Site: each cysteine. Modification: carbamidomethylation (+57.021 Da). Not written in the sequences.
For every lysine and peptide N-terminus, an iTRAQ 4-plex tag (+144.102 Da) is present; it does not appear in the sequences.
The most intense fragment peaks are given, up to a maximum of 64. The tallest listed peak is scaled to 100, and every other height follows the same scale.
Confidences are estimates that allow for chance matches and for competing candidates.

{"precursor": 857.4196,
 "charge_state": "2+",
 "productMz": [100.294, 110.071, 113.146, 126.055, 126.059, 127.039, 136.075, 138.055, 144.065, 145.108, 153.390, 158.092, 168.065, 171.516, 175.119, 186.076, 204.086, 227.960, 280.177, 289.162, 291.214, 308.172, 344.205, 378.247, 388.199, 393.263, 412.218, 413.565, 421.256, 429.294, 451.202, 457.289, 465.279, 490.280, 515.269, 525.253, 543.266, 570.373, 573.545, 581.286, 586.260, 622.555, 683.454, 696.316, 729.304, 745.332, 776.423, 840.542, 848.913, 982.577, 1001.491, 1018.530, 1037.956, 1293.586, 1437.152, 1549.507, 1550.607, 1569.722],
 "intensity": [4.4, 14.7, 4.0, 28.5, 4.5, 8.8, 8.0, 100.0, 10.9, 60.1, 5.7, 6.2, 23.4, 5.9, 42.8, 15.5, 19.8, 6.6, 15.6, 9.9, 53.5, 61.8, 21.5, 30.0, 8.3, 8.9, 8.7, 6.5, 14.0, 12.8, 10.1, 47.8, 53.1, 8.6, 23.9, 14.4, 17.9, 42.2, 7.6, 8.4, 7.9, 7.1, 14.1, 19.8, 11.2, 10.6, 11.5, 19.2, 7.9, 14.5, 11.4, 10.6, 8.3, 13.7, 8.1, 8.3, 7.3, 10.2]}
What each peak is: {"y1 +K": 291.214, "y2 +S": 378.247, "y3 +S": 465.279, "y6 +DT(-h2o)I": 776.423, "y8 +NQ": 1018.530, "y10 +CD": 1293.586, "b1 +Y": 308.172, "b2 +I": 421.256, "b3 +C": 581.286, "b4 +D": 696.316, "a1": 280.177, "a2": 393.263, "parent-NH3^2+": 848.913, "immonium Y": 136.075, "cleaved tag": 145.108}
Sequence: YICDNQDT(-h2o)ISSK (weak, 50%); else YICDNQD(-h2o)TISSK (weak, 40%)
Taxon: Bos taurus | Neutral mass: 1712.825 Da

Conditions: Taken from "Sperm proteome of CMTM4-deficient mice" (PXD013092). The sample was prepared from Mus musculus. Proteins were digested with trypsin. The mass spectrometer was Q Exactive.